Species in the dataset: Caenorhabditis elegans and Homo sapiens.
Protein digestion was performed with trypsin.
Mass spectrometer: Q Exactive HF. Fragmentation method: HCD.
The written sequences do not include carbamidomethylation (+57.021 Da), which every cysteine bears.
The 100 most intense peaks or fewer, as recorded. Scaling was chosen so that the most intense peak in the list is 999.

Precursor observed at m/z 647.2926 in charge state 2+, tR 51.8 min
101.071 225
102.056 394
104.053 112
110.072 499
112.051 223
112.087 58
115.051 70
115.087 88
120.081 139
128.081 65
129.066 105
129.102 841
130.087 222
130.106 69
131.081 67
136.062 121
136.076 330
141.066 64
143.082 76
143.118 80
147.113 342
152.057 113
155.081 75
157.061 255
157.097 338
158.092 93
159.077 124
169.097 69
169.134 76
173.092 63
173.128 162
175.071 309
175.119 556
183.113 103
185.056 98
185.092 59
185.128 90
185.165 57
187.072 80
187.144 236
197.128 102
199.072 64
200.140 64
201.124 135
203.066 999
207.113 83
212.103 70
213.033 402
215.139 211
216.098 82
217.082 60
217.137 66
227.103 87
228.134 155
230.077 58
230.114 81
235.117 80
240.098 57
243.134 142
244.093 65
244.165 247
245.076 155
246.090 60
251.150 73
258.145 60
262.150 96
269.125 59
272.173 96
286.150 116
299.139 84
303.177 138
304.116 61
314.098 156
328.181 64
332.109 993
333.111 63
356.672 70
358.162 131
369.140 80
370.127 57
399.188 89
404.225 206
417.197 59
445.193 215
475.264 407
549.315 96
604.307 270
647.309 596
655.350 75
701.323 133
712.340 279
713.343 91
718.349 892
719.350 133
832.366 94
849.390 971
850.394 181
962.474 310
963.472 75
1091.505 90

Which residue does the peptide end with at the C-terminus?
Arginine, symbol R.

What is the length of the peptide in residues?
A total of 11 residues.

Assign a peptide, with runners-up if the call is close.
SDELMNEATQR
Posterior probability: 99%
Runners-up: none

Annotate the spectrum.
| m/z | ion |
|---|---|
| 175.119 | y1 +R |
| 303.177 | y2 +Q |
| 404.225 | y3 +T |
| 475.264 | y4 +A |
| 604.307 | y5 +E |
| 718.349 | y6 +N |
| 849.390 | y7 +M |
| 962.474 | y8 +L |
| 203.066 | b2 +SD |
| 332.109 | b3 +E |
| 445.193 | b4 +L |
| 158.092 | y1-NH3 |
| 286.150 | y2-NH3 |
| 701.323 | y6-NH3 |
| 832.366 | y7-NH3 |
| 185.056 | b2-H2O |
| 314.098 | b3-H2O |
| 175.071 | a2 |
| 304.116 | a3 |
| 417.197 | a4 |
| 155.081 | internal AT-H2O |
| 173.092 | internal AT |
| 212.103 | internal TQ-H2O |
| 215.139 | internal EL-CO |
| 216.098 | internal NE-CO |
| 217.082 | internal DE-CO |
| 230.114 | internal TQ |
| 243.134 | internal EL |
| 244.093 | internal NE |
| 245.076 | internal DE |
| 246.090 | internal MN |
| 358.162 | internal DEL |
| 101.071 | imm. Q |
| 102.056 | imm. E |
| 104.053 | imm. M |
| 112.087 | imm. R-NH3 |
| 333.111 | b3 isotope |
| 719.350 | y6 isotope |
| 850.394 | y7 isotope |
| 963.472 | y8 isotope |

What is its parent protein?
Neuroblastoma-amplified sequence (smgl-1, P90841, Caenorhabditis elegans), residues 990 to 1000.